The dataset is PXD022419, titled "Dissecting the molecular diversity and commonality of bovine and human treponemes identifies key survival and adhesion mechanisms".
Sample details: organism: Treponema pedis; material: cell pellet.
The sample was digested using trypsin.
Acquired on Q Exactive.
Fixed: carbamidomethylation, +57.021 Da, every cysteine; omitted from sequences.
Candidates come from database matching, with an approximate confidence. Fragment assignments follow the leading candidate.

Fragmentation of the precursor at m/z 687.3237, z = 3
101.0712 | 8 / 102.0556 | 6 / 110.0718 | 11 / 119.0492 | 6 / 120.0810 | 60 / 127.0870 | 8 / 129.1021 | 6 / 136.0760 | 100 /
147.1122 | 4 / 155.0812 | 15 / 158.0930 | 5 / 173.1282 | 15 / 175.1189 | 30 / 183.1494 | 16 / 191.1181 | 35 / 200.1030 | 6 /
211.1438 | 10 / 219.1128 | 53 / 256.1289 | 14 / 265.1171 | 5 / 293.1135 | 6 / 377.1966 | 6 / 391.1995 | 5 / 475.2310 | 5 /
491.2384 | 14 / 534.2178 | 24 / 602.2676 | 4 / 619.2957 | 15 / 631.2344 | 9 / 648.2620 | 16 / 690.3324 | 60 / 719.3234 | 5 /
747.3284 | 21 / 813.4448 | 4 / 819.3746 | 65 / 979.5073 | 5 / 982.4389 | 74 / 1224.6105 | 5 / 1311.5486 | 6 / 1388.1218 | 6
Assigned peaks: 175.1189 -> y1, 377.1966 -> y3, 491.2384 -> y4, 619.2957 -> y5, 690.3324 -> y6, 819.3746 -> y7, 982.4389 -> y8, 219.1128 -> b2, 158.0930 -> y1-NH3, 602.2676 -> y5-NH3, 191.1181 -> a2, 127.0870 -> internal-PG-CO, 155.0812 -> internal-PG, 183.1494 -> internal-LP-CO, 200.1030 -> internal-AQ, 211.1438 -> internal-LP, 256.1289 -> internal-PGT, 265.1171 -> internal-TY, 293.1135 -> internal-YE, 534.2178 -> internal-PGTYD, 648.2620 -> internal-PGTYDN, 101.0712 -> imm. Q, 102.0556 -> imm. E, 120.0810 -> imm. F, 136.0760 -> imm. Y
Peptide: FALPGTYDNVYEAQNAMR, strong
Elemental formula: C91H134N24O29S; Error: +1.1 ppm; Intensity explained: 85%; Bonds covered: 8 of 17; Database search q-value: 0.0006